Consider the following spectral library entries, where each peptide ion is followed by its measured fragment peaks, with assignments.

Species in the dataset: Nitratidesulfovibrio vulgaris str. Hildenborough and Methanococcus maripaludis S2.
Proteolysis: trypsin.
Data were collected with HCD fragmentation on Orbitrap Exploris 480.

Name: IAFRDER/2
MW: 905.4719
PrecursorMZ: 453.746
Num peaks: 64
104.0536 25
108.3252 13
110.0718 36
112.0873 38 imm. R-NH3
115.0871 22
115.8784 13
116.0708 14
120.0812 36 imm. F
129.0654 14
129.1028 72
130.0873 28
136.0773 12
147.1137 34
157.1338 78 a2+
158.0937 18 y1-NH3+
175.1198 228 y1+
175.1376 22
185.1293 80 b2+
187.1453 29
197.1298 36
215.1403 31
269.1257 22
286.1519 27 y2-H2O+
287.1400 31 y2-NH3+
288.1476 14 y4++
303.2132 19
304.1629 990 y2+
353.1699 20 y5-NH3++
361.6845 36 y5++
388.6890 12 y6-NH3++
397.2065 59 y6++
402.1757 21
419.1920 44 y3+
426.2454 42
432.2479 14
432.7350 14
433.2450 14
444.7375 64 precursor-H2O++
445.2318 90 precursor-NH3++
488.3024 44 b4+
490.2438 14 int AFRD
506.3089 15
531.3433 157
533.2739 12
548.2725 14
558.2646 26 y4-NH3+
561.2934 25
586.3008 20 b5-NH3+
603.3275 999 b5+
613.7894 40
662.3376 46
663.3415 58
678.4286 15
680.3376 23
692.3436 20
695.3870 12
704.3737 84 a6+
705.3350 204 y5-NH3+
732.3734 96 b6+
734.3617 19
749.4030 19
750.3845 78
776.3738 251 y6-NH3+
793.3954 15 y6+
Reliability: almost certain, 99%